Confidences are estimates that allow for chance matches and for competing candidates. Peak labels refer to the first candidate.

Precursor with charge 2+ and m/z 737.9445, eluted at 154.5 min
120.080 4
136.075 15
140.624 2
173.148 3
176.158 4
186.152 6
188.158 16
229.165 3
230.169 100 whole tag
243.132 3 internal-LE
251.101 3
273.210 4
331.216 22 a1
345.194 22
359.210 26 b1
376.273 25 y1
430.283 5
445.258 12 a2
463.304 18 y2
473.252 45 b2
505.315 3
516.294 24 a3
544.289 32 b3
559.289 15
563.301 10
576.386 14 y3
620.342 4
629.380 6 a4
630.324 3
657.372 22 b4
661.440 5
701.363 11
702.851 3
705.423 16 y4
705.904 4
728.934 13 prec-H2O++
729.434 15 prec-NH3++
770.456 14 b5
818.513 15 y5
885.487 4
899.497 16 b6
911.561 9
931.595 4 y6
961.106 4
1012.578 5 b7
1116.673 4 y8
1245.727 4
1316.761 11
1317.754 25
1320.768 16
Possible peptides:
  (tmt)-ENALLELSK(tmt): 99%
Modified residues: a TMT 6/10/11-plex tag on the N-terminus and a TMT 6/10/11-plex tag on K9
Elemental formula: C60[13C]8H117N13[15N]2O20
Calculated mass: 1473.8808 Da
Precursor mass error: -4.3 ppm
Share of listed intensity explained: 67%
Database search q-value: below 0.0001
Observed mass: 1473.874 Da
Order not fixed by the main ion series: none

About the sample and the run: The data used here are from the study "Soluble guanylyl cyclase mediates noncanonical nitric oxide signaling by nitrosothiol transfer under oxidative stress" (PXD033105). Organisms in this study: Mus musculus and Rattus norvegicus. Digestion enzyme: trypsin. The mass spectrometer used for acquisition was Q Exactive HF.